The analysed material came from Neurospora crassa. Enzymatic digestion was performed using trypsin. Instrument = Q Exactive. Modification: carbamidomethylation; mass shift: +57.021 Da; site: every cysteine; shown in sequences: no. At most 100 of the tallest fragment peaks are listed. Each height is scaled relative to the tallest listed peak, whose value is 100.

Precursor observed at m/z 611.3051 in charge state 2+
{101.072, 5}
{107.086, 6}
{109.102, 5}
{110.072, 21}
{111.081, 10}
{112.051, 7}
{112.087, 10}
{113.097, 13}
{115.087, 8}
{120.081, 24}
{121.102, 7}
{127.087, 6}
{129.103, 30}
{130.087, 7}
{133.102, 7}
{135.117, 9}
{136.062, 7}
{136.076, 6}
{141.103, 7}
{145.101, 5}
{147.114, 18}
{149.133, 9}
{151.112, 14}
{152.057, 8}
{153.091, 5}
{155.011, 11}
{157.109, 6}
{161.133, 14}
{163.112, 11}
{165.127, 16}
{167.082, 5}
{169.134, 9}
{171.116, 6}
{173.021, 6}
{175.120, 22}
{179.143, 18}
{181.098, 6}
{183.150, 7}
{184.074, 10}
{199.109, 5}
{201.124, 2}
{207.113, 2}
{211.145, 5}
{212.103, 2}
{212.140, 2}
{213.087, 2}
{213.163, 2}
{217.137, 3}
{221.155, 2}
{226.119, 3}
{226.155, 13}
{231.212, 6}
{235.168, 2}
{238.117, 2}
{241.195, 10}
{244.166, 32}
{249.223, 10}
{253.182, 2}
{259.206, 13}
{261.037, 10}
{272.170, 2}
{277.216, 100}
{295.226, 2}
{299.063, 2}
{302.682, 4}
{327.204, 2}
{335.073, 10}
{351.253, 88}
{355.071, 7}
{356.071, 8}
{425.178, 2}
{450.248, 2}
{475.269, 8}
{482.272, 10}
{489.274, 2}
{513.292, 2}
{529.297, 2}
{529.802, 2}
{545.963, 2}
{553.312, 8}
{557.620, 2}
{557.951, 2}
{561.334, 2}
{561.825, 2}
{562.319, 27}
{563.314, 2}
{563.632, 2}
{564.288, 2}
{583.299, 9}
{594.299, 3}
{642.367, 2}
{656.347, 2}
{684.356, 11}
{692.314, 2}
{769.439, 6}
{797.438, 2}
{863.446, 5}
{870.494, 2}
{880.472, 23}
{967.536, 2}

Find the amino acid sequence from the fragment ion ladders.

The precursor's neutral mass is 1220.596 Da, given m/z 611.3051 and charge 2+.

y ladder as read from the C-terminus, with water plus a proton (19.018) as the base:
y1 147.114: +128.096 = K
y2 244.166: +97.052 = P
y3 425.178: +181.012 = T(+79.97)
Step from the last y ion to MH+: 796.42 = a stretch of undetermined residues

b series | from N-terminus | start H+ (1.007):
b(n) 482.272: +481.265 = a stretch of undetermined residues
b(n) 553.312: +71.040 = A
b(n) 684.356: +131.044 = M
b(n) 797.438: +113.082 = L/I
From the last b ion to the whole peptide (MH+ - H2O): 406.15 = a stretch of undetermined residues

These steps get as far as [gap 481.265]AMLT[Phospho]PK, leaving the gaps open. Read L as L or I.

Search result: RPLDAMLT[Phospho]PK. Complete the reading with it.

RPLD accounts for the 481.265 gap (calc. 481.265).
The whole peptide comes to 1220.599 Da, against 1220.596 measured.

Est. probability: 0.99
Peak annotations:
ion	m/z
y2+	244.166
y1-H2O+	129.103
p-H3PO4++	562.319
b8-H3PO4+	880.472
y1+	147.114
y2-H2O+	226.155
b6+	684.356
b4+	482.272
immonium R-NH3	112.087
b5+	553.312
y1-NH3+	130.087
a7+	769.439
b7+	797.438
y3-H3PO4+	327.204
y6-H3PO4+	642.367
b9-H3PO4++	489.274
y9-H3PO4+	967.536
y3+	425.178